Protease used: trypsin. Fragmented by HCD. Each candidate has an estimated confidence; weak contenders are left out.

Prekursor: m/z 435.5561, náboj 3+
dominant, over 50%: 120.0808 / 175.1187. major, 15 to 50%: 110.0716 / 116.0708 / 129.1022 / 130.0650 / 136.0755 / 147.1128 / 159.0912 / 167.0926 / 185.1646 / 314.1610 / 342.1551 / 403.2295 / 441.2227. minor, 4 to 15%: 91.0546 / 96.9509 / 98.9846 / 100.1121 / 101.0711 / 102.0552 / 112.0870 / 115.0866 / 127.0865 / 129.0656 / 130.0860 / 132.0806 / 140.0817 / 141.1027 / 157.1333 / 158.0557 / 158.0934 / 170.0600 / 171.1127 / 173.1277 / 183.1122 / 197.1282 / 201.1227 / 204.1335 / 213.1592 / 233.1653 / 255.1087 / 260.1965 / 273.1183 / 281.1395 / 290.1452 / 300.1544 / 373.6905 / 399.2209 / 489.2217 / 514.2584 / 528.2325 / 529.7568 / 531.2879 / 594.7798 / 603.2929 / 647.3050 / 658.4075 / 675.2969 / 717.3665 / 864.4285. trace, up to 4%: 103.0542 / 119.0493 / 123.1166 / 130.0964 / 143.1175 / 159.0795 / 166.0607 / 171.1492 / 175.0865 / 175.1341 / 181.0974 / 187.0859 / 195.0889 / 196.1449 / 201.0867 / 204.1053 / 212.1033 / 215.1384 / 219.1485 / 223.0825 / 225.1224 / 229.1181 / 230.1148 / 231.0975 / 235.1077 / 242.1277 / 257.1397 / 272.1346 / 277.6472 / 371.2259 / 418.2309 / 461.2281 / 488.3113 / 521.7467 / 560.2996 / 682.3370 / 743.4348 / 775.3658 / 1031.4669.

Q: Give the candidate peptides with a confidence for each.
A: VFH(cam)FWQIDR
Confidence: highly likely

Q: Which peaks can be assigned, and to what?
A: {"175.1187": "y1", "290.1452": "y2", "403.2295": "y3", "531.2879": "y4", "717.3665": "y5", "864.4285": "y6", "529.7568": "y7^2+", "603.2929": "y8^2+", "441.2227": "b3", "158.0934": "y1-NH3", "272.1346": "y2-H2O", "273.1183": "y2-NH3", "514.2584": "y4-NH3", "257.1397": "y4-H2O^2+", "594.7798": "y8-NH3^2+", "219.1485": "a2", "489.2217": "internal-FH(cam)F", "528.2325": "internal-H(cam)FW", "101.0711": "Imm-Q", "110.0716": "Imm-H", "112.0870": "Imm-R-NH3", "120.0808": "Imm-F", "159.0912": "Imm-W"}

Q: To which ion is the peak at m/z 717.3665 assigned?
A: The peak at m/z 717.3665 belongs to y5, i.e. the last 5 residues (WQIDR), charge 1+.

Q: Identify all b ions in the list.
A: b3.

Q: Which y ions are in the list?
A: y1, y2, y3, y4, y5, y6, y7 and y8.

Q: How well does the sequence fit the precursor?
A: Referenced to the computed m/z of 435.5560, the error is +0.2 ppm.